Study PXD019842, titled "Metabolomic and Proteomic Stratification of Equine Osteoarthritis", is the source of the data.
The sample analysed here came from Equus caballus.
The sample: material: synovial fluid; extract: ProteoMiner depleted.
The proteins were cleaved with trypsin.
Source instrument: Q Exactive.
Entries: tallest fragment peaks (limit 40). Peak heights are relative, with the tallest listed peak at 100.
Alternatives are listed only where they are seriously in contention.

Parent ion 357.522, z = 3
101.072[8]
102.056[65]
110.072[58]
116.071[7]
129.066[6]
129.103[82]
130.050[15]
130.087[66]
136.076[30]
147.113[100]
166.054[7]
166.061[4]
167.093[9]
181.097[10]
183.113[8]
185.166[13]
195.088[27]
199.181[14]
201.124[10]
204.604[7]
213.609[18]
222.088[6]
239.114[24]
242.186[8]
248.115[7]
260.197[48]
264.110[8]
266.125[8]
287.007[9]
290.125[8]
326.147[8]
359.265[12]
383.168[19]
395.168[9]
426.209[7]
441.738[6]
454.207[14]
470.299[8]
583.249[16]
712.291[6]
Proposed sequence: STHGAEEVLK
Probability: 0.99
Modifications: none
Elemental formula: C45H75N13O17
Theoretical neutral mass: 1069.5404 Da
Explained intensity: 77%
Cleavages seen: 8 of 9
From protein: Plectin (PLEC, A0A9L0RSR0)
Position in protein: 1327-1336
Species: Equus caballus
Observed mass: 1069.544 Da
Order taken from the database: S1-T2
Identified fragments:
101.072[8] "int(GA-CO)"
102.056[65] "imm E"
110.072[58] "imm H"
116.071[7] "?"
129.066[6] "int(GA)"
129.103[82] "y1-H2O"
130.050[15] "?"
130.087[66] "y1-NH3"
136.076[30] "?"
147.113[100] "y1"
166.054[7] "?"
166.061[4] "?"
167.093[9] "int(HG-CO)"
181.097[10] "?"
183.113[8] "?"
185.166[13] "?"
195.088[27] "int(HG)"
199.181[14] "?"
201.124[10] "?"
204.604[7] "?"
213.609[18] "?"
222.088[6] "?"
239.114[24] "int(TH)"
242.186[8] "y2-H2O"
248.115[7] "?"
260.197[48] "y2"
264.110[8] "?"
266.125[8] "int(HGA)"
287.007[9] "?"
290.125[8] "?"
326.147[8] "b3"
359.265[12] "y3"
383.168[19] "b4"
395.168[9] "int(HGAE)"
426.209[7] "a5"
441.738[6] "y8(2+)"
454.207[14] "b5"
470.299[8] "y4-H2O"
583.249[16] "b6"
712.291[6] "b7"